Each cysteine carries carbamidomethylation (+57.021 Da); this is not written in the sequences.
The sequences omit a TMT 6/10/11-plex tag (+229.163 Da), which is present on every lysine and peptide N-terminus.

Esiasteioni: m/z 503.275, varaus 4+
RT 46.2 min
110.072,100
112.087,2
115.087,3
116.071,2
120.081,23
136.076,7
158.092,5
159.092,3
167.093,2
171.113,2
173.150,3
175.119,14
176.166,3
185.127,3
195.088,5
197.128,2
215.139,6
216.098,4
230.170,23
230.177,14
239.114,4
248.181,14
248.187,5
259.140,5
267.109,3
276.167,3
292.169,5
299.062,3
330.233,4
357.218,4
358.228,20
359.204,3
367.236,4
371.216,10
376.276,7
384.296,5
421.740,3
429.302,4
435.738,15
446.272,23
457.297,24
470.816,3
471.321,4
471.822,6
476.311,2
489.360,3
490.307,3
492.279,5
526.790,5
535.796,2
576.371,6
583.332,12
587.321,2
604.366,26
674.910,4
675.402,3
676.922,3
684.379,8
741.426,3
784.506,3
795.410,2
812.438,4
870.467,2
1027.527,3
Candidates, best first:
* QVFHELSQQTHGITR [99%]
PTMs: only the fixed ones
Molecular formula: C85[13C]4H141N26[15N]O26
Monoisotopic mass: 2009.0646 Da
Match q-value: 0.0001
Source protein: Mucin-16 (MUC16, Q8WXI7)
Residues: 14011-14025
Taxon: Homo sapiens
Order taken from the database: G12-I13
Fragment matches:
immonium H	110.072
b3	604.366
b2	457.297
immonium F	120.081
cleaved tag	230.170
y4	446.272
b1	358.228
b5++	435.738
y1	175.119
y5	583.332
b4++	371.216
y6	684.379
internal-IT	215.139
a3	576.371
b7-H2O++	526.790
y1-NH3	158.092
y5++	292.169
y2-NH3	259.140
b6++	492.279
internal-HG	195.088
a2	429.302
internal-SQ	216.098
internal-TH	239.114
y7	812.438
a1	330.233
y2	276.167
internal-HE	267.109
b4	741.426
y9	1027.527
immonium R-NH3	112.087
b7++	535.796
b5	870.467
internal-GI	171.113
internal-HG-CO	167.093
y7-NH3	795.410
internal-IT-H2O	197.128

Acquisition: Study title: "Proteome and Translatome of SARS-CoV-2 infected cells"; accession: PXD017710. This sample is of Homo sapiens origin. Conditions of this sample: run type: fraction series; material: cells; fraction: 8. The peptides come from proteins digested with trypsin. Spectra were recorded on Q Exactive HF using HCD fragmentation.